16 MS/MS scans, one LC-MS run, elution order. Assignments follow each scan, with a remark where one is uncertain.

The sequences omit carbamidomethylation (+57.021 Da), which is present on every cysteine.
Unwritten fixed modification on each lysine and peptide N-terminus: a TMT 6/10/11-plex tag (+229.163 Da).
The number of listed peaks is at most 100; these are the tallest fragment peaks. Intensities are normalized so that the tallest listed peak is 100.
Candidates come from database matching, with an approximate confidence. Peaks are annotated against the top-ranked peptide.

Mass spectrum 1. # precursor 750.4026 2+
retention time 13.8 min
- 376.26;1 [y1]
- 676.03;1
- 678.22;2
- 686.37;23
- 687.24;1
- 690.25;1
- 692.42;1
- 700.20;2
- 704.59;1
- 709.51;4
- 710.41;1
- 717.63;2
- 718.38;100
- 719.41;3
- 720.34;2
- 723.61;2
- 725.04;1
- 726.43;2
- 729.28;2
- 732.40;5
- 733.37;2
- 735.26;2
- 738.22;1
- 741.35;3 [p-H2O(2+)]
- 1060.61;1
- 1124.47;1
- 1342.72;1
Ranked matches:
1. NSTM[Oxidation]M[Oxidation]QAVK (confidence 60%)
2. another sequence or form (confidence 40%)

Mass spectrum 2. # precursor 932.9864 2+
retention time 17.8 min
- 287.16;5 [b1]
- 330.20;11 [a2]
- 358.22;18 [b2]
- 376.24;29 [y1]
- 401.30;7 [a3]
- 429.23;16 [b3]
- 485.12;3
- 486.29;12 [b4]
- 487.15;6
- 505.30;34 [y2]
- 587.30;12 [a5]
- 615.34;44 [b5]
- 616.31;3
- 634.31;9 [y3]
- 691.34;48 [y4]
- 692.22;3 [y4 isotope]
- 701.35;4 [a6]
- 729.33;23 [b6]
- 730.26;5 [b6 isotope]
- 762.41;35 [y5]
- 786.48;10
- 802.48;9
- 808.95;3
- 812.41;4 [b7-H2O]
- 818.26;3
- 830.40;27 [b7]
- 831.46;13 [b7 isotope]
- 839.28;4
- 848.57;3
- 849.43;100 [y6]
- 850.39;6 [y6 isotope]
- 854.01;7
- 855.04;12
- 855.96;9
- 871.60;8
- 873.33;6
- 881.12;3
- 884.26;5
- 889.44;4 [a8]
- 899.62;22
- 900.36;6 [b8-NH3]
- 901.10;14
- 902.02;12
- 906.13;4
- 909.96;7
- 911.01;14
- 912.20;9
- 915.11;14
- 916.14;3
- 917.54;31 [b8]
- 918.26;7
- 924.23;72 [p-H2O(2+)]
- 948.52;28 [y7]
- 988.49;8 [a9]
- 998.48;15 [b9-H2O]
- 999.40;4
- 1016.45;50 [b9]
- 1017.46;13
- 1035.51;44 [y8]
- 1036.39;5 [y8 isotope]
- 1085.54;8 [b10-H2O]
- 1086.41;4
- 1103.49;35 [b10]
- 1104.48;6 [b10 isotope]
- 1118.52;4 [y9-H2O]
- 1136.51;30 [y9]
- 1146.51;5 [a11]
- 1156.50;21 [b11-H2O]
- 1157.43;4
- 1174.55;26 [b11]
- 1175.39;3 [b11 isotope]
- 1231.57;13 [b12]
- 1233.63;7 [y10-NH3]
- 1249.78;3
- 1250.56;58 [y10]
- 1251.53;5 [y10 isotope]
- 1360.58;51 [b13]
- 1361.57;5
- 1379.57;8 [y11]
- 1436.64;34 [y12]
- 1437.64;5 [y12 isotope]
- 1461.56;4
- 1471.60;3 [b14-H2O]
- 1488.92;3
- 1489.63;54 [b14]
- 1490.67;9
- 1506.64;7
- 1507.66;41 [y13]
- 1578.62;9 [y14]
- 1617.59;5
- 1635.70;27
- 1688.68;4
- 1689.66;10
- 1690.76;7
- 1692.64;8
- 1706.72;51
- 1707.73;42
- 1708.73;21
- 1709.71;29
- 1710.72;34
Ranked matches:
1. GAAGENTSVSAGEEK (confidence 99%)

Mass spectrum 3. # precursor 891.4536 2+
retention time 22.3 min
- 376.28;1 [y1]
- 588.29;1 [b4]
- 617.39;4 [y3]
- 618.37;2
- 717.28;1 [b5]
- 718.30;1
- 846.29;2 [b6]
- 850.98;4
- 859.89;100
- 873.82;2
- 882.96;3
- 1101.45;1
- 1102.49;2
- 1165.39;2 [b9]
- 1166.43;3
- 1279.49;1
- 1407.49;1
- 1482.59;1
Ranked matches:
1. ATGEEEGM[Oxidation]DIQK (confidence 90%)

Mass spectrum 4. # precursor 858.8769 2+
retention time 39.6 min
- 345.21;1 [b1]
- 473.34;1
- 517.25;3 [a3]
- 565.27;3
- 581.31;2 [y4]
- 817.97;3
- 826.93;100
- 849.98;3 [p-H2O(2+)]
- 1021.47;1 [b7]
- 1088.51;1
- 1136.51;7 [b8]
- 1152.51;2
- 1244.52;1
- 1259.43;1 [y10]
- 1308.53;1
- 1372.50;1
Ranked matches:
1. DLSMSEEDQM[Oxidation]MR (confidence 45%)
2. DLSMSEEDQMM[Oxidation]R (confidence 45%)

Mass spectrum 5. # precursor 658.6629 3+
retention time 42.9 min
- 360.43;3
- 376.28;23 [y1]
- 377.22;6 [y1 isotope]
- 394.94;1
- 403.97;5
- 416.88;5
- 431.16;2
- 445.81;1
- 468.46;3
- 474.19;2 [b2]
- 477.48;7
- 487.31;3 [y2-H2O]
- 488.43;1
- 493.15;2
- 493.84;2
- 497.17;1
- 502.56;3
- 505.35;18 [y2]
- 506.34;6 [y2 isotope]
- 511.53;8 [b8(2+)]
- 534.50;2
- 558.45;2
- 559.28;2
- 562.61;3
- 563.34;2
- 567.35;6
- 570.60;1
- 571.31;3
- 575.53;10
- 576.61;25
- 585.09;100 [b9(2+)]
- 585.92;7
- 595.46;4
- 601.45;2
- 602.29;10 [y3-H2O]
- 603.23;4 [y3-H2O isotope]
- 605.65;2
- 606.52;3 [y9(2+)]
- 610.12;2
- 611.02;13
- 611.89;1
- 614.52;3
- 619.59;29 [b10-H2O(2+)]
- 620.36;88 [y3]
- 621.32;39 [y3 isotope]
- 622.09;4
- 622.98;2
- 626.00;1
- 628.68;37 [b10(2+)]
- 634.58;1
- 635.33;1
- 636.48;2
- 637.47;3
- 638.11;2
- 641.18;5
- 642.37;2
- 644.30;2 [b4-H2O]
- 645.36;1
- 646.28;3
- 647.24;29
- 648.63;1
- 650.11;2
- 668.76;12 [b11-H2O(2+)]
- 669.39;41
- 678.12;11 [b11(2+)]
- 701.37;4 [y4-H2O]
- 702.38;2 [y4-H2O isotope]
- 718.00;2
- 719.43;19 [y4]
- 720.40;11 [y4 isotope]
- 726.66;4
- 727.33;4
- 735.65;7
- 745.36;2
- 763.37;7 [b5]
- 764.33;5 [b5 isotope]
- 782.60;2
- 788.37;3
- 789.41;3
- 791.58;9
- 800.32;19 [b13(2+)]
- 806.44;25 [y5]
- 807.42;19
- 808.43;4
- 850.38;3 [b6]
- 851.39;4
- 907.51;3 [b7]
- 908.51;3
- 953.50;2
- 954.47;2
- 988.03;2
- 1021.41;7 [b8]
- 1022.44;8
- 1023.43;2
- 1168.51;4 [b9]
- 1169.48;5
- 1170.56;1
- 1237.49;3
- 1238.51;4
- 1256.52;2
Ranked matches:
1. DETSTSGNFSVDEK (confidence 99%)

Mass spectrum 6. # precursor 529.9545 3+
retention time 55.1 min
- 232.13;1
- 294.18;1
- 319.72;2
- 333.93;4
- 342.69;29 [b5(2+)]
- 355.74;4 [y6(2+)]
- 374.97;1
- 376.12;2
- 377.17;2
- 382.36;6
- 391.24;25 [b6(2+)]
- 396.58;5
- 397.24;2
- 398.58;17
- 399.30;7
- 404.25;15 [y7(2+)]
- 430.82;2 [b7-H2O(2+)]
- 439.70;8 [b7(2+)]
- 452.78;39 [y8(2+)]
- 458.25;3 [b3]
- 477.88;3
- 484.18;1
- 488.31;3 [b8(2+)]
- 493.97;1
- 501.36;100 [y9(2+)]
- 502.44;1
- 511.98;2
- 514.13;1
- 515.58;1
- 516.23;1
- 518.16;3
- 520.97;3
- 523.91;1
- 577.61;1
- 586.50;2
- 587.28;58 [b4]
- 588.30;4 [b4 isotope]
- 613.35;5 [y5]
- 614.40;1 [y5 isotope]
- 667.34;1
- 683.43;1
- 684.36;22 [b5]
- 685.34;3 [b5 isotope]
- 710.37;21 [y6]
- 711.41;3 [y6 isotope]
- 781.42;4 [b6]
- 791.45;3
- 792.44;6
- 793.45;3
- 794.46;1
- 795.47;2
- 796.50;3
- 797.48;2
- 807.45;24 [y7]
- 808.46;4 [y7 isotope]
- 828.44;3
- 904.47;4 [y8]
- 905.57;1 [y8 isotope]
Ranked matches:
1. GGNEPPPPPPPFR (confidence 99%)

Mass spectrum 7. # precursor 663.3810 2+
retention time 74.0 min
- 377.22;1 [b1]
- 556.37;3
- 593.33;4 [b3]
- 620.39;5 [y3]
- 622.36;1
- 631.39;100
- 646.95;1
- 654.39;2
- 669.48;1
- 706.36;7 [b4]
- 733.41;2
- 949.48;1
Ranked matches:
1. FSEIPM[Oxidation]K (confidence 90%)

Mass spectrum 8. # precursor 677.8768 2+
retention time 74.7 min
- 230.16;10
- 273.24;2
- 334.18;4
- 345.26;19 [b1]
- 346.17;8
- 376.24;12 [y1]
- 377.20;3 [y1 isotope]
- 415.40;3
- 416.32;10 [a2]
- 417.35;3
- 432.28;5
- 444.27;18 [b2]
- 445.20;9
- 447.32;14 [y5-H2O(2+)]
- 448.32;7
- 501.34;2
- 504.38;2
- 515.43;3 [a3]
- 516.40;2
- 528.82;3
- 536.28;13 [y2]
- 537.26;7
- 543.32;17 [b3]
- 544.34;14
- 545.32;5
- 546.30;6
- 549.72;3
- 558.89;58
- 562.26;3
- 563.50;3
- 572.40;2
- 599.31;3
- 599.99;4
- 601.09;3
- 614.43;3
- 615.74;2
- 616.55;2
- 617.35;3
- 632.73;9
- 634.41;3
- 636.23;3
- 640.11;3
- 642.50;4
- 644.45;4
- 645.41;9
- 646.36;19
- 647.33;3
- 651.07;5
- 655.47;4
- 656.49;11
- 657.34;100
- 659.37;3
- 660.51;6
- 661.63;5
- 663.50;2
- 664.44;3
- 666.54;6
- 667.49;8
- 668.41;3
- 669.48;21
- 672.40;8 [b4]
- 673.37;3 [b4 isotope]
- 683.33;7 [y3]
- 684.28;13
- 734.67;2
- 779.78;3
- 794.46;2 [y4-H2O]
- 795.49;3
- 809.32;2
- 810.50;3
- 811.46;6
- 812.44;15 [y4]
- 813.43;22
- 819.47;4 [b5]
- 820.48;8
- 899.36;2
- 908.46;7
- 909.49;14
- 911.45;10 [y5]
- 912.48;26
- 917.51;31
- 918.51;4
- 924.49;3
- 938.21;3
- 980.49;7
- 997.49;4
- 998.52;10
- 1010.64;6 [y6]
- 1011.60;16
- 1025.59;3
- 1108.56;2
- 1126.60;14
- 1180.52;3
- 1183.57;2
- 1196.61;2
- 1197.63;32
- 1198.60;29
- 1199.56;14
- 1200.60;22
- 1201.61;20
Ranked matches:
1. DVVEFCK (confidence 99%)

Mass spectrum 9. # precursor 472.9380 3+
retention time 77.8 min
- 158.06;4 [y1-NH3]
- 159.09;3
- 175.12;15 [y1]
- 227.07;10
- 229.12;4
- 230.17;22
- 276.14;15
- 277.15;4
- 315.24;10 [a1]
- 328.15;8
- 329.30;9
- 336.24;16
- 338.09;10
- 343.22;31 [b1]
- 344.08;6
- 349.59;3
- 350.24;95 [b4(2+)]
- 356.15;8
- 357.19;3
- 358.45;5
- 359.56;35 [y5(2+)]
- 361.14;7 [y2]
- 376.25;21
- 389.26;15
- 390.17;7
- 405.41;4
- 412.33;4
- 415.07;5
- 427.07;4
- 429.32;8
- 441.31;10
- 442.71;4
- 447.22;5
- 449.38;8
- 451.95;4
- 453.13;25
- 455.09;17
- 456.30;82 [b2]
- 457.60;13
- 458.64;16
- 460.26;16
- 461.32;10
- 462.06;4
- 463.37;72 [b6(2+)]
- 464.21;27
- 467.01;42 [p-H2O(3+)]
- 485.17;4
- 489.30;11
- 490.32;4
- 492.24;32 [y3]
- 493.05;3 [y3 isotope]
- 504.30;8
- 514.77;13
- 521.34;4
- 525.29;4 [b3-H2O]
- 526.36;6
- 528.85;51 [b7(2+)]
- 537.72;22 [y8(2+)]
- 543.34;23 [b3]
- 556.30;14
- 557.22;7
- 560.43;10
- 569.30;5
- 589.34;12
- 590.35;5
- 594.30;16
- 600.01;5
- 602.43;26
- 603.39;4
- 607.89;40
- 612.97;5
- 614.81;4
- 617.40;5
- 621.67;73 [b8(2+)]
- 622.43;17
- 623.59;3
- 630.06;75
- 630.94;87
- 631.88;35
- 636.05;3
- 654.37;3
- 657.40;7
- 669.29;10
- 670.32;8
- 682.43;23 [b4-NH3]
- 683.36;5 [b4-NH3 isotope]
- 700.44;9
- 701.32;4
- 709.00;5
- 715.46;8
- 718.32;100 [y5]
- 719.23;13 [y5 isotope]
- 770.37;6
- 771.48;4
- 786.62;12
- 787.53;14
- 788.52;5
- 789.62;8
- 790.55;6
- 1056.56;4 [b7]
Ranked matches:
1. LLSRPEMWR (confidence 99%)

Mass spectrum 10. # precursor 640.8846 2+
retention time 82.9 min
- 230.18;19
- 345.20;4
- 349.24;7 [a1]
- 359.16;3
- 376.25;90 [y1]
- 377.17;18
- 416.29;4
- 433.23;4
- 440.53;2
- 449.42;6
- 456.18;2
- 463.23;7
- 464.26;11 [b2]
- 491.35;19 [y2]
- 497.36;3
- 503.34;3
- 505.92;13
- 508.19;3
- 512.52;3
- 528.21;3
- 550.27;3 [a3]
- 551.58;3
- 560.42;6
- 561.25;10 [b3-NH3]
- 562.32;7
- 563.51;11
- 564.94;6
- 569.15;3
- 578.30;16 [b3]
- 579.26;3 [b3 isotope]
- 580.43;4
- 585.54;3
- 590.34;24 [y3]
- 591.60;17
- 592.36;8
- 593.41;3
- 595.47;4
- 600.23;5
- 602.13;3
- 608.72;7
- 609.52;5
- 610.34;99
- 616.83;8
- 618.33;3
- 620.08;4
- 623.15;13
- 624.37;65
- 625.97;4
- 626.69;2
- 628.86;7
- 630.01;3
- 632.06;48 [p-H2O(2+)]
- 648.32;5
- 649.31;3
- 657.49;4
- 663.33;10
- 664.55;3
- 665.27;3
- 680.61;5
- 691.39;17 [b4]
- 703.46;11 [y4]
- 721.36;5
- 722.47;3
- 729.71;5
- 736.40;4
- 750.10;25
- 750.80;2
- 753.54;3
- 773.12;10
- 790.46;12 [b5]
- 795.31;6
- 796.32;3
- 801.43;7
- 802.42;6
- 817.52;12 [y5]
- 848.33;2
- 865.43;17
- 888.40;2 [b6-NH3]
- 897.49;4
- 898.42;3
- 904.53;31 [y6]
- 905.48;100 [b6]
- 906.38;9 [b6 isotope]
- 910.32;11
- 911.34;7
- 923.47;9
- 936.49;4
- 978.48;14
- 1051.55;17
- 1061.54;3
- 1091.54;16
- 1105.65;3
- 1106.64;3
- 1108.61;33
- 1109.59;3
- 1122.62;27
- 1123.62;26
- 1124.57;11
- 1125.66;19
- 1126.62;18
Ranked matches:
1. FSNIVDK (confidence 99%)

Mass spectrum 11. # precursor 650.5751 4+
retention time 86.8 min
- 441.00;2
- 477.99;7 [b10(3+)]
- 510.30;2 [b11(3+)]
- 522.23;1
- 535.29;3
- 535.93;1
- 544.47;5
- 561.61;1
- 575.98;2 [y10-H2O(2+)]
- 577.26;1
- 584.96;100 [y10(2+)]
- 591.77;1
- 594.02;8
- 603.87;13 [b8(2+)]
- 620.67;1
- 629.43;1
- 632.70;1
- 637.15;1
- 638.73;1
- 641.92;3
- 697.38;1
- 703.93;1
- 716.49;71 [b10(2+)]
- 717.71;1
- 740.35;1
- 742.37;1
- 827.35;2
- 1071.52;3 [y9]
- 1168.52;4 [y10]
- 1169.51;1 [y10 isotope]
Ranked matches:
1. DVHHEPVYPQPPFSYSDLSR (confidence 99%)

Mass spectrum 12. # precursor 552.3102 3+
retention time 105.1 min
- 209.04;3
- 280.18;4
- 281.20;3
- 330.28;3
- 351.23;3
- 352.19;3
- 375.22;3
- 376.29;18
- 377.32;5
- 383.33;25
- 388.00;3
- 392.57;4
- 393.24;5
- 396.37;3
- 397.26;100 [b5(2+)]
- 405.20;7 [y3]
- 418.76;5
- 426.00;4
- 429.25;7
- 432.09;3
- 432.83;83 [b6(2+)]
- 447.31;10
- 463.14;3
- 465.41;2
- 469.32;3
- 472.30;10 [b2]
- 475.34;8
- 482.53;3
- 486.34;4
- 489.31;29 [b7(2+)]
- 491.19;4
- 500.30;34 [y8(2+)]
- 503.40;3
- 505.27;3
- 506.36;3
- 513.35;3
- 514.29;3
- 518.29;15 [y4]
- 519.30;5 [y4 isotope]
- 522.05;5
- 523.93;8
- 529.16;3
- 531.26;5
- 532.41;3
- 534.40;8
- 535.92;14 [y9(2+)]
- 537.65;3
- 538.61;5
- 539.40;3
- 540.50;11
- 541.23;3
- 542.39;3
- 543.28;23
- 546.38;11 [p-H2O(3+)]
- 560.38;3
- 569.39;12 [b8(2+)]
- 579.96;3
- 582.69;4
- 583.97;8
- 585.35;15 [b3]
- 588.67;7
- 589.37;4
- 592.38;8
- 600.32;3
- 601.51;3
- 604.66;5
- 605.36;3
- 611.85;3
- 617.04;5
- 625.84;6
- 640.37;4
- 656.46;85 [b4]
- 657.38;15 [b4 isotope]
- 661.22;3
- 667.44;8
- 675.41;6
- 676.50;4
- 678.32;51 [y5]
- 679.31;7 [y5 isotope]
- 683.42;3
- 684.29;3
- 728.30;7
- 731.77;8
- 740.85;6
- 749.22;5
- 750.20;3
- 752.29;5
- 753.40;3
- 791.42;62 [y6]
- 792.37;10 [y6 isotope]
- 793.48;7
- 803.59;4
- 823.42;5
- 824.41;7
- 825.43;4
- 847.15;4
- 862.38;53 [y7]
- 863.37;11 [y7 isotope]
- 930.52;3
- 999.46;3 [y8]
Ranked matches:
1. IEIAHALCLTER (confidence 99%)

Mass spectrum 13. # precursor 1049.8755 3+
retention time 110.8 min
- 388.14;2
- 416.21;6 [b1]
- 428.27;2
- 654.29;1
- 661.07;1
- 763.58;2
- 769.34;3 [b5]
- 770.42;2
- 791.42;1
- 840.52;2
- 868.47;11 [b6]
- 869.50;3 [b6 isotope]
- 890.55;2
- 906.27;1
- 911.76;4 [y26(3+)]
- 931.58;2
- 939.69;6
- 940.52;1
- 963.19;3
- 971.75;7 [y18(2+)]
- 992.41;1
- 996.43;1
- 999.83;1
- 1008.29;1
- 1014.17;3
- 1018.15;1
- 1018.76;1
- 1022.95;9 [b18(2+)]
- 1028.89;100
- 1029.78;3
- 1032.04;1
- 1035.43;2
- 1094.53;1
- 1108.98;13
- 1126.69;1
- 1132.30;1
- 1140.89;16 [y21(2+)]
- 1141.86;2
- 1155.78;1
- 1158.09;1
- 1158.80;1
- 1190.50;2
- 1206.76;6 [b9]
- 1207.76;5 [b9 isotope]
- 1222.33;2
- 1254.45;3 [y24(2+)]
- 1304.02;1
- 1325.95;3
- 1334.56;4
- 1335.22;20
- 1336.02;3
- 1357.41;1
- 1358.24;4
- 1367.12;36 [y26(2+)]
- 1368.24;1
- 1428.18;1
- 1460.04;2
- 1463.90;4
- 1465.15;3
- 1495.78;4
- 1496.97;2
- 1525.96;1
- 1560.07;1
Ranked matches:
1. WPQGAVPQLPPSAPATSEM[Oxidation]TTTPERPR (confidence 90%)

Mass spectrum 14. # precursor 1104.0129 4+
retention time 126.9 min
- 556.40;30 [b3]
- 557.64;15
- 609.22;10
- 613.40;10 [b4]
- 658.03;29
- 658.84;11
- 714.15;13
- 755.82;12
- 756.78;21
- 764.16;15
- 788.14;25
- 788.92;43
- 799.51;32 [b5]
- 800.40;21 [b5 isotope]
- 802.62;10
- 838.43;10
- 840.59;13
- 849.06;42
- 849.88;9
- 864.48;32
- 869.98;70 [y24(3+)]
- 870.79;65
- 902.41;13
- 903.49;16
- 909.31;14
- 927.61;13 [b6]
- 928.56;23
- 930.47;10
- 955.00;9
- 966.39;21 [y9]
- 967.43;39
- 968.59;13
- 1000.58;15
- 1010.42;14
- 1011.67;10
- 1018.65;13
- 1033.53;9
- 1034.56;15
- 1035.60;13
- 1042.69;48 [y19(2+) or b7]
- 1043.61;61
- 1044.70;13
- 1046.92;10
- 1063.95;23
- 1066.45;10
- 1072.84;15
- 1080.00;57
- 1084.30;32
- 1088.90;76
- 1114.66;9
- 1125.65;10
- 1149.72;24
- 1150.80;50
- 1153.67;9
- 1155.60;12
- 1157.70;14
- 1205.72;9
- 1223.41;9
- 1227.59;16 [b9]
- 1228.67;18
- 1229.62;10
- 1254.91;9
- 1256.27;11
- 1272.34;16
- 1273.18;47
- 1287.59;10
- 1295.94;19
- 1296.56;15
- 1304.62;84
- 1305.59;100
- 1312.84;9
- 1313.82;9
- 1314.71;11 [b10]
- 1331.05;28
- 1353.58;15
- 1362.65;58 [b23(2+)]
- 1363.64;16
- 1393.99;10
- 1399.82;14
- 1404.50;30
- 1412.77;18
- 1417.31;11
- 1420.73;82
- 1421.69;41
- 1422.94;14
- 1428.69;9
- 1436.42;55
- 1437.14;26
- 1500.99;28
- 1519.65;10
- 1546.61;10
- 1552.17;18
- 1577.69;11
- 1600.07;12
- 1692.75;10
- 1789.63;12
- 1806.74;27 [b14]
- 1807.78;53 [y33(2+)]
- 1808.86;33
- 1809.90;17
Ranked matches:
1. NVLGWQDANSTEFDPTTSHPVVVDMPEHNPGQM[Oxidation]GGTM[Oxidation]R (confidence 75%)
2. NVLGWQDANSTEFDPTTSHPVVVDM[Oxidation]PEHNPGQM[Oxidation]GGTMR (confidence 5%)
3. another sequence or form (confidence 20%)

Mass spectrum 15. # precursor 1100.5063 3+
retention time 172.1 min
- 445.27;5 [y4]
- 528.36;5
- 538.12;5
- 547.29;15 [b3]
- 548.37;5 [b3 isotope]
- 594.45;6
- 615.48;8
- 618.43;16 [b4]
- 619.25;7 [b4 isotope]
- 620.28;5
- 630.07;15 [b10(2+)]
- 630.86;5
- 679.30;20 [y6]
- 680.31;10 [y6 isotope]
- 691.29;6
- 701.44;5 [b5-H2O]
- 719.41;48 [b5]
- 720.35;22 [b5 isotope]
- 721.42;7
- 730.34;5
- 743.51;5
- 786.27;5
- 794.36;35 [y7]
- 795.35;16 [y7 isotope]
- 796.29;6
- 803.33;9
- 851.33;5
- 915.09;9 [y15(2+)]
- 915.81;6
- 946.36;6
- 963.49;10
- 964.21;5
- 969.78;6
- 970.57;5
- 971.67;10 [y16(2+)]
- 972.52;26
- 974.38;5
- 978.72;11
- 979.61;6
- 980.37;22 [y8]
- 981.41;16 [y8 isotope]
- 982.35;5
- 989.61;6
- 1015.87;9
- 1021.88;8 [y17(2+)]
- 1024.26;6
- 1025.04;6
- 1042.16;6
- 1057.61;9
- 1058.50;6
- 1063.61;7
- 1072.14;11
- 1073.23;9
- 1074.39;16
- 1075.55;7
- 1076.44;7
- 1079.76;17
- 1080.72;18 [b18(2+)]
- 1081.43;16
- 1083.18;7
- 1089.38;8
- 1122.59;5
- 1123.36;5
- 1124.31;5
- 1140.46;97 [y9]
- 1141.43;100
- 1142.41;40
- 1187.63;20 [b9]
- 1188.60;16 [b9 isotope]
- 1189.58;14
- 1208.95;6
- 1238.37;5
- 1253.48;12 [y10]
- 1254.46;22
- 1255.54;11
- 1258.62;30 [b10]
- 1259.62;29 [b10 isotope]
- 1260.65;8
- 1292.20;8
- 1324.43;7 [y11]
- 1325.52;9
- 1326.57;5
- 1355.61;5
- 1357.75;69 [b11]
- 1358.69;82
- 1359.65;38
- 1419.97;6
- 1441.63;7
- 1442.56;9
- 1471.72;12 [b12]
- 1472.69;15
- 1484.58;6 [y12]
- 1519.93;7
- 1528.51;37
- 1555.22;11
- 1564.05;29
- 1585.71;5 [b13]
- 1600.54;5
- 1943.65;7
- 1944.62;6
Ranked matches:
1. FAVATPEELAVNNDDCAICWDSM[Oxidation]QAAR (confidence 99%)

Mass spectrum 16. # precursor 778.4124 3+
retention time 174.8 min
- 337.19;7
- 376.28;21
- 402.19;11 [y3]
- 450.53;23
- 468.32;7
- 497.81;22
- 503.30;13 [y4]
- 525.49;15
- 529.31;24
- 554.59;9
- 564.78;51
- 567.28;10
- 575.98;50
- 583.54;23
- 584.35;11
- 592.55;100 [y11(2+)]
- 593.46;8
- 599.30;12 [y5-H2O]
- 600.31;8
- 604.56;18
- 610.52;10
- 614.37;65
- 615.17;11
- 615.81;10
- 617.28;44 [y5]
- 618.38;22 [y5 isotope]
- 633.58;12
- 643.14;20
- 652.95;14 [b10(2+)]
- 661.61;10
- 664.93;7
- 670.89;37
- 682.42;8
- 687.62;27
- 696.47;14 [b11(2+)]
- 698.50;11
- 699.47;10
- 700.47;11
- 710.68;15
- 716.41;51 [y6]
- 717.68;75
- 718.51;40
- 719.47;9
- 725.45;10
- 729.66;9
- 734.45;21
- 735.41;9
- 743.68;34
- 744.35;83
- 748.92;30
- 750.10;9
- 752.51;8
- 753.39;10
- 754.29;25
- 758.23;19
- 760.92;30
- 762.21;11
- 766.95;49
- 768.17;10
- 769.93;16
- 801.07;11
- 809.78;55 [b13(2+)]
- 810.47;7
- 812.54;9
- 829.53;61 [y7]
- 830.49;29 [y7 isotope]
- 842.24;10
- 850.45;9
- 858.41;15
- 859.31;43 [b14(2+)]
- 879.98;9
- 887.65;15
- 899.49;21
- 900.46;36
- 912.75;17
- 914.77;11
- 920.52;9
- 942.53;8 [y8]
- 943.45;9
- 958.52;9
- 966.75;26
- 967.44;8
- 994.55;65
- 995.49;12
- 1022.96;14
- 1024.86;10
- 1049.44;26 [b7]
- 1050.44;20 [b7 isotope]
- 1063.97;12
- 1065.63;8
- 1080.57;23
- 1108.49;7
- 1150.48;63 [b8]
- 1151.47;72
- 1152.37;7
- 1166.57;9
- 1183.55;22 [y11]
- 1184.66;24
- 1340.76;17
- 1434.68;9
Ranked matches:
1. GEEIDFETPGSILVNTNLR (confidence 99%)

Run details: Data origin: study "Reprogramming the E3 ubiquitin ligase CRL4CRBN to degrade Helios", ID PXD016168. The sample originates from Homo sapiens. Proteolysis was carried out with trypsin. Run on Orbitrap Fusion Lumos, fragmented with CID. Fragment masses are of low resolution, good to about 0.5 m/z.